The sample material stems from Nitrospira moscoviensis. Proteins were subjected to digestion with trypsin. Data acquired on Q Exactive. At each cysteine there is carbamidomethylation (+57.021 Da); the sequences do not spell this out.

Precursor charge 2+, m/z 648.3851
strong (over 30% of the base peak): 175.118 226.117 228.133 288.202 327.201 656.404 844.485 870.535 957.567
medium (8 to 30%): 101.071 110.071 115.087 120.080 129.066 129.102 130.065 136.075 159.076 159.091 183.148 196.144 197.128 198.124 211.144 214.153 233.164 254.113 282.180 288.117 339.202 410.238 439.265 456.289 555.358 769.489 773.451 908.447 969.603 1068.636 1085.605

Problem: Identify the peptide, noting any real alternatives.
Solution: IPQIAGIVTDLR
Probability: 0.99

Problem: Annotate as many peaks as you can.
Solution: 101.071 = immonium Q | 175.118 = y1 | 183.148 = a2 | 211.144 = b2 | 288.202 = y2 | 339.202 = b3 | 410.238 = int PQIA | 773.451 = y7 | 844.485 = y8 | 957.567 = y9

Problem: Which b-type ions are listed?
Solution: b2 and b3.

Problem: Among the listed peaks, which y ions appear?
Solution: y1, y2, y7, y8 and y9.

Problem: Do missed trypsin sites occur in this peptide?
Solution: Zero.